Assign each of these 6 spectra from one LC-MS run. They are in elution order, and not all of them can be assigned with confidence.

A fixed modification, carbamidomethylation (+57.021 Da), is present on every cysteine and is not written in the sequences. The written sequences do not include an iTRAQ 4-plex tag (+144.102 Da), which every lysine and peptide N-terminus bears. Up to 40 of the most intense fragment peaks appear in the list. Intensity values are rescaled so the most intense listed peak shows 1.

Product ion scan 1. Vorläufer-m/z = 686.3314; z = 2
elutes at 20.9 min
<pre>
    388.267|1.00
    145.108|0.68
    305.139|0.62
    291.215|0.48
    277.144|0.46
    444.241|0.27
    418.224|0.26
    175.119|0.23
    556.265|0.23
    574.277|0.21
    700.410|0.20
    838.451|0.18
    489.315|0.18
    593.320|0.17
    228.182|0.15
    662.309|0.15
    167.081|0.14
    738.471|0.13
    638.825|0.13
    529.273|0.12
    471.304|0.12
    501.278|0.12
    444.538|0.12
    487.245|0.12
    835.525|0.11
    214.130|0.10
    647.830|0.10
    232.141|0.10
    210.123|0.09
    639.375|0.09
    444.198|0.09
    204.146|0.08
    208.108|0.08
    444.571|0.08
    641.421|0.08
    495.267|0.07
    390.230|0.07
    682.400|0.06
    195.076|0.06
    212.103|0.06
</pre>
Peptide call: CISS(+79.97)PNTPK
Conf.: 0.60
Lower-ranked matches: CIS(+79.97)SPNTPK - 0.40
Too few site-determining ions to place the modification firmly.
Protein: GAS2-like protein 3 (GAS2L3, Q86XJ1); Species: Homo sapiens
Fragment assignments under the best match: whole tag = 145.108, int(PN) = 212.103, a1 = 277.144, y1 = 291.215, b1 = 305.139, y2 = 388.267, a2 = 390.230, b2 = 418.224, y3-18 = 471.304, b3-18 = 487.245, y3 = 489.315, b4-98 = 574.277, y5-18 = 682.400, y5 = 700.410

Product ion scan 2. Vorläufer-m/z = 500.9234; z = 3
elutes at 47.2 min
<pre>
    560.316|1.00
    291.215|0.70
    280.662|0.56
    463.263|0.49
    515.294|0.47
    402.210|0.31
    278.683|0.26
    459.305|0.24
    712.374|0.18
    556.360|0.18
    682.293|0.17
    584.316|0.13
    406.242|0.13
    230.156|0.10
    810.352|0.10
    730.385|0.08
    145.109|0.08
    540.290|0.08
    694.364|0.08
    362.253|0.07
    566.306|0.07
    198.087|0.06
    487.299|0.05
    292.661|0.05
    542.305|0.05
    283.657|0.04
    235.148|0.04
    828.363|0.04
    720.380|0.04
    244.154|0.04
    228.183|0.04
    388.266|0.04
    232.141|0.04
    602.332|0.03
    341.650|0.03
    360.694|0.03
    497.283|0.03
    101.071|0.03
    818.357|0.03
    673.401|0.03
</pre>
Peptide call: SST(+79.97)LSQLPGDK
Conf.: 0.55
Lower-ranked matches: SS(+79.97)TLSQLPGDK - 0.40
Too few site-determining ions to place the modification firmly.
Protein: C-Jun-amino-terminal kinase-interacting protein 4 (SPAG9, O60271); Species: Homo sapiens
Fragment assignments under the best match: immonium Q = 101.071, whole tag = 145.109, b1 = 232.141, y4^2 = 280.662, y1 = 291.215, b3-98 = 402.210, y2 = 406.242, y3 = 463.263, b4-98 = 515.294, y4-18 = 542.305, y4 = 560.316, b5-98 = 602.332, y5 = 673.401, b5-18 = 682.293, b6-98 = 730.385, b6-18 = 810.352, b6 = 828.363

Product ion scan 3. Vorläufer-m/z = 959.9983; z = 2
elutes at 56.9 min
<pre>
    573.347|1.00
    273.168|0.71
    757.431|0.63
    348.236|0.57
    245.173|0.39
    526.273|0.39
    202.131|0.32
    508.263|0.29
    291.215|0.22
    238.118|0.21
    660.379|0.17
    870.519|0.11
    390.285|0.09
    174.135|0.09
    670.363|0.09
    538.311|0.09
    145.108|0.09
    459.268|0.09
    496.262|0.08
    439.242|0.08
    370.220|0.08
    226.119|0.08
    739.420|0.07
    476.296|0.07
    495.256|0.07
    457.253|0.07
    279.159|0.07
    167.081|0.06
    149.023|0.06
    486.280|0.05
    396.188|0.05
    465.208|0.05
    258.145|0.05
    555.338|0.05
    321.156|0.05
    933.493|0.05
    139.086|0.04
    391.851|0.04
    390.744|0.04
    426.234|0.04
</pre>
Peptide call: GAPSS(+79.97)PATGVLPSPQGK
Conf.: 0.95
Protein: Nucleoporin NUP188 (NUP188, Q5SRE5); Species: Homo sapiens
Fragment assignments: whole tag = 145.108, a1 = 174.135, b1 = 202.131, int(PQ) = 226.119, a2 = 245.173, int(TGV) = 258.145, b2 = 273.168, y1 = 291.215, y2 = 348.236, b3 = 370.220, int(PATGV) = 426.234, b4-18 = 439.242, b4 = 457.253, y3-17 = 459.268, y3 = 476.296, b5-98 = 526.273, y4-18 = 555.338, y4 = 573.347, y5 = 660.379, y6-18 = 739.420, y6 = 757.431, y7 = 870.519

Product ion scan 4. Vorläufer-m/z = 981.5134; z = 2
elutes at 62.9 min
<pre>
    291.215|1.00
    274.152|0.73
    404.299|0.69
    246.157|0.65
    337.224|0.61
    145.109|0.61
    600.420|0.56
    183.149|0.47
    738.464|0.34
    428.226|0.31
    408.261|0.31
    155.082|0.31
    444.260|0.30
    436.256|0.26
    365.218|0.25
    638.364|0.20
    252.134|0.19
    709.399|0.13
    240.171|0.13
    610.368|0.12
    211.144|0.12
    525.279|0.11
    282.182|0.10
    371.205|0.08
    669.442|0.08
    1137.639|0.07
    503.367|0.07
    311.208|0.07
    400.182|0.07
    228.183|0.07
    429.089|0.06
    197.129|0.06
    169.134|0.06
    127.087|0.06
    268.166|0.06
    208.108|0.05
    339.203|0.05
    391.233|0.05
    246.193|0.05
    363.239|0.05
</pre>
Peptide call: EPGPIAPSTNSS(+79.97)PVLK
Conf.: 0.85
Lower-ranked matches: something else - 0.15
Protein: Separin (ESPL1, Q14674); Species: Homo sapiens
Fragment assignments: int(PG-28) = 127.087, whole tag = 145.109, int(PG) = 155.082, int(PV-28) = 169.134, int(PI-28) = 183.149, int(PV) = 197.129, int(PI) = 211.144, a1 = 246.157, int(PGP) = 252.134, int(GPI) = 268.166, b1 = 274.152, int(PIA) = 282.182, y1 = 291.215, int(GPIA) = 339.203, int(PGPI) = 365.218, b2 = 371.205, int(PSTN) = 400.182, y2 = 404.299, b3 = 428.226, int(PGPIA) = 436.256, y3 = 503.367, b4 = 525.279, y4 = 600.420, a5 = 610.368, b5 = 638.364, y5-98 = 669.442, b6 = 709.399

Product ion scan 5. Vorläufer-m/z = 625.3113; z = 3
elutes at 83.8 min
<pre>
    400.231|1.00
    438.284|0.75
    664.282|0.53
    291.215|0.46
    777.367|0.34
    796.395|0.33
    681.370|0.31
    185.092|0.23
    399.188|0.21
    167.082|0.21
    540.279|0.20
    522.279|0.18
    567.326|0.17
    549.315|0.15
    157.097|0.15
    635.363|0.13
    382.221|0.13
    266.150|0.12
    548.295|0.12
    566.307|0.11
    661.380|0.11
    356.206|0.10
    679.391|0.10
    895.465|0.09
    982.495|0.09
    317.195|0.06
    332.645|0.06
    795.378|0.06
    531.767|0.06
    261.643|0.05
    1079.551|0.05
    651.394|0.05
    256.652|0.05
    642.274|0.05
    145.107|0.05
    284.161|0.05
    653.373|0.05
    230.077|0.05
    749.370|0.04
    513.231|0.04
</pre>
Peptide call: ATT(+79.97)PSLPSVDNEFK
Conf.: 0.98
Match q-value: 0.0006; Protein: Actin remodeling regulator NHS (NHS, Q6T4R5); Species: Homo sapiens
Fragment assignments: int(PS-28) = 157.097, int(PS-18) = 167.082, int(PS) = 185.092, int(DN) = 230.077, int(PSV-18) = 266.150, int(PSV) = 284.161, y1 = 291.215, b2 = 317.195, int(PSVD) = 399.188, b3-98 = 400.231, y2 = 438.284, int(PSVDN) = 513.231, y8-17^2 = 531.767, y8^2 = 540.279, y3-18 = 549.315, y3 = 567.326, int(PSVDNE) = 642.274, b5-18 = 664.282, y4 = 681.370, b6-18 = 777.367, b6 = 795.378, y5 = 796.395, y6 = 895.465, y7 = 982.495, y8 = 1079.551

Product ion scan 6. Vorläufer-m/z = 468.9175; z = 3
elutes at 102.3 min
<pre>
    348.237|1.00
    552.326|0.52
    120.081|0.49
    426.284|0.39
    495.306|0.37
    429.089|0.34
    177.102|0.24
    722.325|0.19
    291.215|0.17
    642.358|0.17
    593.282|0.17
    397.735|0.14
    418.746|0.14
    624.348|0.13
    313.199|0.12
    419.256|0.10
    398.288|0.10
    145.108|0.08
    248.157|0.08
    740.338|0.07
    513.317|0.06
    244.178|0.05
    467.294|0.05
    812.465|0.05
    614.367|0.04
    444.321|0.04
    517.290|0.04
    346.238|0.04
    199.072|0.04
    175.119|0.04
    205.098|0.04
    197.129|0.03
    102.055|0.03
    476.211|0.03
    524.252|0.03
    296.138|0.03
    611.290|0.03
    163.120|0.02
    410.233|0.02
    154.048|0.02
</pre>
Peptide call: VS(+79.97)LSEIGFGK
Conf.: 0.99
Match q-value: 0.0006; Protein: Cyclin-dependent kinase 16 (CDK16, Q00536); Species: Homo sapiens
Fragment assignments: immonium E = 102.055, immonium F = 120.081, whole tag = 145.108, int(GF-28) = 177.102, int(GF) = 205.098, b1 = 244.178, y3^2 = 248.157, y1 = 291.215, b2-98 = 313.199, y2 = 348.237, y6^2 = 397.735, b3-98 = 426.284, y3 = 495.306, b4-98 = 513.317, y4 = 552.326, b4-18 = 593.282, b4 = 611.290, b5-98 = 642.358, b5-18 = 722.325, b5 = 740.338, b7-98 = 812.465

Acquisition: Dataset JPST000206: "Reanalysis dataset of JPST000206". This one is from Homo sapiens. Sample conditions: strain: HCT116; material: cells; extract: IMAC phosphopeptide enrichment; itraq mix: metastatic clone (116, 117) and non-metastatic parent clone (114, 115). Proteins were subjected to digestion with trypsin. Acquired on LTQ Orbitrap Velos.